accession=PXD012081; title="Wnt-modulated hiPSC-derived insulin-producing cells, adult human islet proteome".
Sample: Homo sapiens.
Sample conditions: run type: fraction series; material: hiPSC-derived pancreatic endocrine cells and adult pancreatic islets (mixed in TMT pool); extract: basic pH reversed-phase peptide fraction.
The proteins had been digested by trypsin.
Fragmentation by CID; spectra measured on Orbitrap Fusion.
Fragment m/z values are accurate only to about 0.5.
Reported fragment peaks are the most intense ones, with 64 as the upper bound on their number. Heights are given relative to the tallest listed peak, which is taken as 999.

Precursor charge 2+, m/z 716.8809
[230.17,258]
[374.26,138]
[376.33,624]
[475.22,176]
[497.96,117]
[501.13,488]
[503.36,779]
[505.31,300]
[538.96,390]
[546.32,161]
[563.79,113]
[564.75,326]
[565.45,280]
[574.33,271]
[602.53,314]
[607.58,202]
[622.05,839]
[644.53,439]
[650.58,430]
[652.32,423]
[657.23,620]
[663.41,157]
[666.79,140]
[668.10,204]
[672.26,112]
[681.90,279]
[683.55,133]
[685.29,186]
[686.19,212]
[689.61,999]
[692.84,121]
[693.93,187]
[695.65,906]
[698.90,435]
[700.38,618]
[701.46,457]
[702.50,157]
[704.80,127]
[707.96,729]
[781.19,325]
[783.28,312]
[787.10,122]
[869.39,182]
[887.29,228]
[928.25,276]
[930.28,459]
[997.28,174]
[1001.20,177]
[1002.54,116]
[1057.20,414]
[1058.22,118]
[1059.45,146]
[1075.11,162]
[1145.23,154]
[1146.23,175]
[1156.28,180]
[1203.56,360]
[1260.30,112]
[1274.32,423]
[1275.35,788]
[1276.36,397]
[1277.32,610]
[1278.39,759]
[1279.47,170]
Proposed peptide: (+229.16)-GSEFMFEK(+229.16)
How sure: firm
Share of listed intensity explained: 22% | Protein's organism: Homo sapiens | Measured neutral mass: 1431.747 Da | Residues whose order the peaks leave open: G1-S2
Marked peaks: [(503.36, "b3"), (707.96, "precursor-H2O(2+)"), (376.33, "y1"), (930.28, "y5"), (652.32, "y3"), (781.19, "b5"), (783.28, "y4"), (505.31, "y2"), (928.25, "b6"), (475.22, "a3"), (1059.45, "y6"), (374.26, "b2")]